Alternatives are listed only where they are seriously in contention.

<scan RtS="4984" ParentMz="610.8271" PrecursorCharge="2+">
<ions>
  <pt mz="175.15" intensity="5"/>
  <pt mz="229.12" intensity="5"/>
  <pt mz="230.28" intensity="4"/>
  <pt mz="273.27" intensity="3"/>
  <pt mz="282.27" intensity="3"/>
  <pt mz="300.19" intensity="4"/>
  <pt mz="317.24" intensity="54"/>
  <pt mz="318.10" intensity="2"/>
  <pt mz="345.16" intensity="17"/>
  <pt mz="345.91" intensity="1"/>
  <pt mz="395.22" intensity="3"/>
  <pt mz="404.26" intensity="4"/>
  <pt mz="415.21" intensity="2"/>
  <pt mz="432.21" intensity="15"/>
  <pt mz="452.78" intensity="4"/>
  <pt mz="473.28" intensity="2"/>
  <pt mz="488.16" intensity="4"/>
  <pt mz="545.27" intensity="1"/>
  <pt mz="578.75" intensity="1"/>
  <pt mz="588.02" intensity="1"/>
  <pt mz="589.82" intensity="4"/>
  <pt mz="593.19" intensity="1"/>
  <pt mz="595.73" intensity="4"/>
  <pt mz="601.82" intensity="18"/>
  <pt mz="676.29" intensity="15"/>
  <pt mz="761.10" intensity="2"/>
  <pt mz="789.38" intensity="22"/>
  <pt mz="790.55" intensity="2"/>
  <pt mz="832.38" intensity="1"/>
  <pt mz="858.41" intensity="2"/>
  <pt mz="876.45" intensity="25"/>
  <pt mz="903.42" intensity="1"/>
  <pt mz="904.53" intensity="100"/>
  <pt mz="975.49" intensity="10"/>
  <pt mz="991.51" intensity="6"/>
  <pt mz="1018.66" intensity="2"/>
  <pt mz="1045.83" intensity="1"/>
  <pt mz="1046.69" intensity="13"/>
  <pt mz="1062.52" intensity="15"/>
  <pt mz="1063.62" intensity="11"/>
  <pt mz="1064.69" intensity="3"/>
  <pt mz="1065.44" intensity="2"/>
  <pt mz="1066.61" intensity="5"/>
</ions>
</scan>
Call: (tmt)-DSPFLDAAR, probability 0.99
Mods: a TMT 6/10/11-plex tag on the N-terminus | Calculated mass: 1219.6400 Da | Bonds covered: 6 of 8 | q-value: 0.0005 | From protein: Endoplasmin (PAPYR_2601, A0ABQ8UPP2) | Protein's organism: Paratrimastix pyriformis | Neutral mass: 1219.640 Da | Residues whose order the peaks leave open: P3-F4, L5-D6
Peak labels:
| m/z | ion |
|---|---|
| 904.53 | b6 |
| 317.24 | a1 or y3 |
| 876.45 | y8 |
| 789.38 | y7 |
| 601.82 | parent-18^2 |
| 345.16 | b1 |
| 432.21 | b2 or y4 |
| 676.29 | b4 |
| 1046.69 | b8 |
| 975.49 | b7 |
| 175.15 | y1 |
| 229.12 | y2-17 |
| 300.19 | y3-17 |
| 404.26 | a2 |
| 395.22 | y7^2 |
| 273.27 | y5^2 |
| 790.55 | y7 iso1 |
| 858.41 | y8-18 |

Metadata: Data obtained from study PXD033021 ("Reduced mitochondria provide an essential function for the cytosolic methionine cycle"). The sample was prepared from Paratrimastix pyriformis. Experimental condition: material: cells; tmt channels: differential centrifugation subcellular fractions (LOPIT). The digest was prepared with trypsin. MS2 spectra: CID, acquired on Orbitrap Fusion. Low-resolution MS/MS; allow 0.5 m/z on fragment masses.